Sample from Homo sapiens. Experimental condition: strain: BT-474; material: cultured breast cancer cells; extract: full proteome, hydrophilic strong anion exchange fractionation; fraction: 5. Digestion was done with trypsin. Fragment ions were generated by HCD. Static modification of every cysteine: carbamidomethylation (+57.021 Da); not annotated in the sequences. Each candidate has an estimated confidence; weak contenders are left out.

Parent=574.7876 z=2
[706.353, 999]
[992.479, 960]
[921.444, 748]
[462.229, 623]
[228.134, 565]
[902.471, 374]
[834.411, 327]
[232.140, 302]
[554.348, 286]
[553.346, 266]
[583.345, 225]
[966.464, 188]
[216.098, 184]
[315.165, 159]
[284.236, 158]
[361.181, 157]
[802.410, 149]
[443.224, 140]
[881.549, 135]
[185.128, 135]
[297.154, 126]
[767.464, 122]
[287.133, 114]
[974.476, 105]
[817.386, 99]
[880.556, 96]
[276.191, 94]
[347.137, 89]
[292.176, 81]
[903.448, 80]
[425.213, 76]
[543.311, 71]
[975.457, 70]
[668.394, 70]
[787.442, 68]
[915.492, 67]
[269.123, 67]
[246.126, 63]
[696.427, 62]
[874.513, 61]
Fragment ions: 232.140 = y2, 361.181 = y3, 462.229 = y4, 706.353 = y6, 834.411 = y7, 921.444 = y8, 992.479 = y9, 228.134 = b2, 315.165 = b3, 443.224 = b4, 817.386 = y7-NH3, 975.457 = y9-NH3, 297.154 = b3-H2O, 425.213 = b4-H2O, 216.098 = SQ internal, 269.123 = ASQ-H2O internal, 287.133 = ASQ internal, 347.137 = SQM internal
Proposed sequence: [Carbamyl]-IASQMITEGR
How sure: near certain
Modified residues: carbamylation on the N-terminus; Elemental formula: C46H81N15O17S; Error: -4.3 ppm; Bonds covered: 7 of 9; Protein match: COP9 signalosome complex subunit 4 (COPS4, Q9BT78); Neutral mass: 1147.561 Da; Residues whose order the peaks leave open: M5-I6, G9-R10